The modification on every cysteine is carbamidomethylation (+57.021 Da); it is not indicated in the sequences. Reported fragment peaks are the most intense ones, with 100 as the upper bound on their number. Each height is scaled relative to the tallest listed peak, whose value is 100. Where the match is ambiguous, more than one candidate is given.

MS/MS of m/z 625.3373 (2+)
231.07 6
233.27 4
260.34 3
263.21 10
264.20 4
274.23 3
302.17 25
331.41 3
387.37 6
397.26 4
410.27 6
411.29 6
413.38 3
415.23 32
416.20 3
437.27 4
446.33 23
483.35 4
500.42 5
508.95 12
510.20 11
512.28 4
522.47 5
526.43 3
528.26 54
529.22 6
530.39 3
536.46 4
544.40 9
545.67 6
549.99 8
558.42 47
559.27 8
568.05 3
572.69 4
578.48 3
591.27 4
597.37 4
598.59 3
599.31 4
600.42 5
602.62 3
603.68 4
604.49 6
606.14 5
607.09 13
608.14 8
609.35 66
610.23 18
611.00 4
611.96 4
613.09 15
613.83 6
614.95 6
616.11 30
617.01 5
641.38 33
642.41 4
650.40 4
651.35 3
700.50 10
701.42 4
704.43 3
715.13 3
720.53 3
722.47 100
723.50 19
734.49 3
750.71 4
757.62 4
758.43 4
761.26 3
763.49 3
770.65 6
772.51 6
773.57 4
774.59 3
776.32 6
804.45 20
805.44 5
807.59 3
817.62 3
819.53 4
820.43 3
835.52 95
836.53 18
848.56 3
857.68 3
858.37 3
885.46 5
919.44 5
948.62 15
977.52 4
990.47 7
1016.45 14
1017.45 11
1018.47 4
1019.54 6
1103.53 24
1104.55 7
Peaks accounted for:
231.07	b2
260.34	y2
274.23	a3
302.17	b3
331.41	y3
397.26	b4-H2O
415.23	b4
416.20	b4 isotope
446.33	y4
510.20	b5-H2O or y9++
528.26	b5
529.22	b5 isotope
609.35	y5
610.23	y5 isotope
641.38	b6
642.41	b6 isotope
704.43	y6-H2O
722.47	y6
723.50	y6 isotope
804.45	b7
805.44	b7 isotope
835.52	y7
836.53	y7 isotope
919.44	b8
948.62	y8
990.47	b9
1103.53	b10
1104.55	b10 isotope
Potential peptides:
#1 DDALLLYDAIK (99%)
Monoisotopic mass: 1248.6602 Da
Error: -0.1 ppm
Share of listed intensity explained: 58%
Bonds covered: 9 of 10
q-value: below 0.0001
Precursor neutral mass: 1248.660 Da
Order taken from the database: none

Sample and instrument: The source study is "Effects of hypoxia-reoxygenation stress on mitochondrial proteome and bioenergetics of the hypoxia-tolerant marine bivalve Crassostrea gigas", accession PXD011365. The origin of the sample is Magallana gigas. Conditions of this sample: material: gill mitochondria; extract: phosphoprotein-enriched mitochondrial proteins. The proteins had been digested by trypsin. Expect fragment mass errors of up to 0.5 m/z.